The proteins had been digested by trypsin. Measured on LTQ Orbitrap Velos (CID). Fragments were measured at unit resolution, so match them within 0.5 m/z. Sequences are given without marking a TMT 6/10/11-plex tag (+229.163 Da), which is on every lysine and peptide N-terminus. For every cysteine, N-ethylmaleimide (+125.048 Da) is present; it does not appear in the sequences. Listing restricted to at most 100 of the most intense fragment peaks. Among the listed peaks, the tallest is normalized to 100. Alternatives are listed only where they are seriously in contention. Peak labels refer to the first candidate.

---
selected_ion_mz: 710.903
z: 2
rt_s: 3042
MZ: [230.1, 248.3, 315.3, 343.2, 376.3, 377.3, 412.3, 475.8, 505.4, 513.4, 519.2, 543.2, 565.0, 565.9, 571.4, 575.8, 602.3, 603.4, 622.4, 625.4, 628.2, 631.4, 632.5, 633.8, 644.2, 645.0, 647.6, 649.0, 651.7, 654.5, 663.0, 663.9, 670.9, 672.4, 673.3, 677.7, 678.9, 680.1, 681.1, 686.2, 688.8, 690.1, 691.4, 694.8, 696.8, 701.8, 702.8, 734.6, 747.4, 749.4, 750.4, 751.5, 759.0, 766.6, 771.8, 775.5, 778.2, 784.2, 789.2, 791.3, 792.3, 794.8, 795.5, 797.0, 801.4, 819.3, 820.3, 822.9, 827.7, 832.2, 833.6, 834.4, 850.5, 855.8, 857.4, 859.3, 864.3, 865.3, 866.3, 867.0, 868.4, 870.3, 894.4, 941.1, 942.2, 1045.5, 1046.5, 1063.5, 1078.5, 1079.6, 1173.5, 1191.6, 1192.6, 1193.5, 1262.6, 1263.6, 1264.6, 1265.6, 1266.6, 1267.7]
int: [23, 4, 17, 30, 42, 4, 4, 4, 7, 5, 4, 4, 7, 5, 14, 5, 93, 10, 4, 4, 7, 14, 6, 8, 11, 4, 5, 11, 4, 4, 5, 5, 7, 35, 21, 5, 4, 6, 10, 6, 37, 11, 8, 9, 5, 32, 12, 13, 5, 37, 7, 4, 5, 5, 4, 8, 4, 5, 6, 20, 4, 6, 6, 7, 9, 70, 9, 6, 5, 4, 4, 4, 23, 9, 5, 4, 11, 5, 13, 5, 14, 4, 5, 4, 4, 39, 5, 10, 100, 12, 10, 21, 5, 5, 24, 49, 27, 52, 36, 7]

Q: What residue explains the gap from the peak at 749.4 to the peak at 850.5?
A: Gap 101.1: threonine (T), residue mass 101.0.

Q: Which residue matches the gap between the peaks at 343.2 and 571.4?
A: The spacing of 228.2 matches cysteine (C) with N-ethylmaleimide, whose residue mass is 228.1.

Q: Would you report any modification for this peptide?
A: None to report.

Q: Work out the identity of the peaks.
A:
mz,ion
376.3,y1 +K
505.4,y2 +E
602.3,y3 +P
749.4,y4 +F
850.5,y5 +T
1078.5,y6 +C
343.2,b1 +I
571.4,b2 +C
672.4,b3 +T
819.3,b4 +F
1045.5,b6 +PE
801.4,b4-H2O
315.3,a1
644.2,a3
701.8,precursor-H2O++
377.3,y1 M+1
603.4,y3 M+1
750.4,y4 M+1
820.3,b4 M+1
1046.5,b6 M+1
1079.6,y6 M+1

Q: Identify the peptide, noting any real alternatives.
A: ICTFPEK
Probability: 99%
Not ruled out: none

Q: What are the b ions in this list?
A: b1, b2, b3, b4 and b6.